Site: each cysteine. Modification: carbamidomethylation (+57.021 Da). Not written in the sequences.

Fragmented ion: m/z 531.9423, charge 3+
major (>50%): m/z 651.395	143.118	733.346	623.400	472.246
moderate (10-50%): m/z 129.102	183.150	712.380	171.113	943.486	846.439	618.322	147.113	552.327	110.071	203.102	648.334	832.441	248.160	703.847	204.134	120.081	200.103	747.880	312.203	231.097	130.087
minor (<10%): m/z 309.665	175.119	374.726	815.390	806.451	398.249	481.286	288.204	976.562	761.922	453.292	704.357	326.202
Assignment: VAQAEFDKQSEITK
Posterior probability: 0.90
PTMs: none; Calculated monoisotopic mass: 1592.8046 Da; Explained intensity: 27%; Backbone bonds with an ion: 5 of 13; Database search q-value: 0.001; Species: Caenorhabditis elegans; Order taken from the database: A4-I12
Ion assignments:
Imm-F: 120.081
y1-H2O: 129.102
y1-NH3: 130.087
a2: 143.118
y1: 147.113
b2: 171.113
y2: 248.160
y11²⁺: 648.334
y12-NH3²⁺: 703.847
y13²⁺: 747.880

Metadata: The sample derives from Caenorhabditis elegans. Sample conditions: material: whole animals, neuronal proteins labelled by TurboID; genotype: pan-neuronal pkc-1(A160E) gain of function; pan-neuronal TurboID; time: young adult; extract: streptavidin-enriched proteins, total peptides. For digestion, trypsin was used. Peptides were fragmented with HCD and the spectra were recorded on Q Exactive HF.